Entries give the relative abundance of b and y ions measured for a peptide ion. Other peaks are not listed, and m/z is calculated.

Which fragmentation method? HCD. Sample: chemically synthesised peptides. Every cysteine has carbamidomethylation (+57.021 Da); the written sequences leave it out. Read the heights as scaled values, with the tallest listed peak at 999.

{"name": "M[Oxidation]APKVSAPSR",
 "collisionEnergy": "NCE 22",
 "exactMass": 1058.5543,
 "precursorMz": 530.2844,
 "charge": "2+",
 "Mz": [175.119, 219.080, 359.204, 421.248, 430.241, 444.228, 517.273, 543.296, 616.341, 630.328, 701.365, 841.489, 885.450],
 "height": [61, 296, 62, 999, 38, 47, 250, 178, 187, 34, 59, 407, 36],
 "assignment": ["y_1", "b_2", "y_3", "y_8²⁺", "y_4", "b_4", "y_5", "b_5", "y_6", "b_6", "b_7", "y_8", "b_9"]}

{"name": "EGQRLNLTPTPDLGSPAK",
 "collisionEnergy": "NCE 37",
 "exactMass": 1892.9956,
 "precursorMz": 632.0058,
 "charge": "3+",
 "Mz": [147.113, 187.071, 218.150, 315.203, 349.683, 392.714, 402.235, 406.225, 443.237, 456.749, 459.256, 471.231, 491.764, 505.275, 572.340, 584.315, 687.367, 698.358, 784.420, 811.442, 885.468, 912.490, 982.520, 1083.568, 1110.590],
 "height": [109, 10, 55, 570, 47, 248, 149, 33, 36, 27, 226, 97, 15, 24, 417, 61, 205, 597, 999, 320, 163, 285, 530, 34, 32],
 "assignment": ["y_1", "b_2", "y_2", "y_3", "b_6²⁺", "y_8²⁺", "y_4", "b_7²⁺", "y_9²⁺", "b_8²⁺", "y_5", "b_4", "y_10²⁺", "b_9²⁺", "y_6", "b_5", "y_7", "b_6", "y_8", "b_7", "y_9", "b_8", "y_10", "y_11", "b_10"]}

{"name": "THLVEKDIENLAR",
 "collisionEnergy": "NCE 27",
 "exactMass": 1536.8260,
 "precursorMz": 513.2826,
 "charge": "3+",
 "Mz": [175.119, 239.114, 352.198, 412.219, 468.761, 473.283, 479.769, 544.291, 590.304, 593.825, 602.326, 650.367, 715.410, 830.437],
 "height": [137, 528, 123, 163, 123, 157, 91, 175, 75, 343, 353, 999, 75, 114],
 "assignment": ["y_1", "b_2", "b_3", "b_7²⁺", "b_8²⁺", "y_4", "y_8²⁺", "y_9²⁺", "b_10²⁺", "y_10²⁺", "y_5", "y_11²⁺", "y_6", "y_7"]}